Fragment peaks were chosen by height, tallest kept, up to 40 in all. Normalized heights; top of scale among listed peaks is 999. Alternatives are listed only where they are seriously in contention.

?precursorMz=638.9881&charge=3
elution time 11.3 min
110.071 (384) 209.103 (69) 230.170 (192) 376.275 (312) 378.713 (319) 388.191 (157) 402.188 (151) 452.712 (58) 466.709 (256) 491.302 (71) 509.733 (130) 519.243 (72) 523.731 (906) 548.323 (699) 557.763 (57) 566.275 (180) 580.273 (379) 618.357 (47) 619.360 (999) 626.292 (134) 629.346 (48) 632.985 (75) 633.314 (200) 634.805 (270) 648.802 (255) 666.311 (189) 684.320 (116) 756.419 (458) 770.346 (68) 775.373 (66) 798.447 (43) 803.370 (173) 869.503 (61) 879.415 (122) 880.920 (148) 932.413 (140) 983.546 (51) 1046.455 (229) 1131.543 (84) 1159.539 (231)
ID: (+229.16)-EC(+57.02)FHENLHAGDK(+229.16), 99%
Chemical formula: C77[13C]8H129N21[15N]2O25S
Calculated monoisotopic mass: 1913.9460 Da
Mass error: -1.8 ppm
Explained intensity: 84%
Bonds covered: 10 of 11
Protein's organism: Chaetomium thermophilum
Observed mass: 1913.942 Da
Order taken from the database: E1-C2
Identified fragments: y1 +K(+229.16) at 376.275, y2 +D at 491.302, y3 +G at 548.323, y4 +A at 619.360, y5 +H at 756.419, y5^2 at 378.713, y6 +L at 869.503, y7 +N at 983.546, b2 +(+229.16)-EC(+57.02) at 519.243, b3 +F at 666.311, b4 +H at 803.370, b4^2 at 402.188, b5 +E at 932.413, b5^2 at 466.709, b6 +N at 1046.455, b6^2 at 523.731, b7 +L at 1159.539, b7^2 at 580.273, b8^2 +H at 648.802, b9^2 +A at 684.320, b11^2 +GD at 770.346, a4 at 775.373, a7 at 1131.543, p-H2O^3 at 632.985, p-NH3^3 at 633.314, int HA at 209.103, Imm-H at 110.071, intact tag at 230.170

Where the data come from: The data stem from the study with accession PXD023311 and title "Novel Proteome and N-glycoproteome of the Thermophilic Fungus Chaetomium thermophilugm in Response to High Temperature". Derived from Thermochaetoides thermophila. Sample conditions: strain: CGMCC 3.17990; material: mycelium; medium: CCM medium; time: 3 days growth; temperature: 30, 50 and 55 °C mixed in one TMT set; fraction: 8. Digestion protease: trypsin. MS2 spectra: HCD, acquired on Q Exactive Plus.